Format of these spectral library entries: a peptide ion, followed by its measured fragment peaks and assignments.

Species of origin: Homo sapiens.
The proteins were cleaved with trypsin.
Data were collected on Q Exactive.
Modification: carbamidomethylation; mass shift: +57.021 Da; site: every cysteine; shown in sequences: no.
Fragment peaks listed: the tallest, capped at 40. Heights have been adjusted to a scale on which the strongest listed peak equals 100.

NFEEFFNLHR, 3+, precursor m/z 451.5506
120.081 26 immonium F
130.065 3
200.071 2
217.097 5
231.115 2
234.124 16 a2
245.092 4 b2-NH3
249.123 8 internal-FE-CO
259.092 2 internal-EE
262.119 3 b2
267.149 6
277.117 3 internal-FE
287.102 3
295.149 3 y2-NH3
312.177 18 y2
343.690 4 y5(2+)
357.108 8
425.261 24 y3
539.305 85 y4
686.372 100 y5
ID confidence: 99%